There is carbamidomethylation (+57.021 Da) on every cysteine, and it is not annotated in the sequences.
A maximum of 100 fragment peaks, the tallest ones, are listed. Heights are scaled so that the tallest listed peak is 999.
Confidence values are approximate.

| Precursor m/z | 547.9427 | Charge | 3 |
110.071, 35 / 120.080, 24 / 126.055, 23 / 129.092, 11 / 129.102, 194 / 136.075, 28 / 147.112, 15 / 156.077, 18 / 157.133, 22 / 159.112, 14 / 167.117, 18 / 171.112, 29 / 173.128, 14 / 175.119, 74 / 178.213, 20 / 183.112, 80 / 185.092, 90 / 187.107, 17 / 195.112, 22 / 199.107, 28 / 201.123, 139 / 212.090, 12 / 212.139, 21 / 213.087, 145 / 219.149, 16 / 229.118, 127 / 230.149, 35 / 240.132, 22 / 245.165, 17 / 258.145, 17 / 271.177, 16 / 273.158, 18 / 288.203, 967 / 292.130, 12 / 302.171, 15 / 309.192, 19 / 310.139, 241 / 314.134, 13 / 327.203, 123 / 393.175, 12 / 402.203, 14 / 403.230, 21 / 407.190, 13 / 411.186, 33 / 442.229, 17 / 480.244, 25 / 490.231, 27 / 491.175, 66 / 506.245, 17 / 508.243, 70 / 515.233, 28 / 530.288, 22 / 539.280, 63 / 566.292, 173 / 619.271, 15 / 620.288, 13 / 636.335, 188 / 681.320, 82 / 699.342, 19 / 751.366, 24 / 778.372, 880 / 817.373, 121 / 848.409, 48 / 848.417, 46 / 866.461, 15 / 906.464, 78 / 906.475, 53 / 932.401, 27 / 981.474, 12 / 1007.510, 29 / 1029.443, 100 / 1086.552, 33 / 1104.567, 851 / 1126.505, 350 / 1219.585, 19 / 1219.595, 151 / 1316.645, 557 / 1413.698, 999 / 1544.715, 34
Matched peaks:
175.119	y1 +R
288.203	y2 +I
403.230	y3 +D
566.292	y4 +Y
681.320	y5 +D
778.372	y6 +P
906.464	y7 +K
1007.510	y8 +T
1104.567	y9 +P
1219.595	y10 +D
1316.645	y11 +P
1413.698	y12 +P
229.118	b2 +ID
271.177	y2-NH3
1086.552	y9-H2O
201.123	a2
167.117	int PP-CO
171.112	int PT-CO
185.092	int DP-CO
195.112	int PP
199.107	int PT
212.139	int TK-H2O
213.087	int DP
230.149	int TK
309.192	int PTK-H2O
310.139	int DPP
314.134	int DPT
327.203	int PTK
407.190	int PPDP
411.186	int PDPT
442.229	int DPTK
491.175	int PDYD
508.243	int PPDPT
539.280	int PDPTK
636.335	int PPDPTK
136.075	imm. Y
Best match: IDPPDPTKPDYDIR [0.99]
Precursor error: +1.0 ppm
Intensity explained: 80%
Precursor neutral mass: 1640.806 Da
Order not shown by the fragments: I1-D2

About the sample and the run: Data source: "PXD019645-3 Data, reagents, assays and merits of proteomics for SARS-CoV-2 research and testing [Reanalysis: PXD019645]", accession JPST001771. Protease for the digest: trypsin. The data come from Orbitrap Fusion Lumos.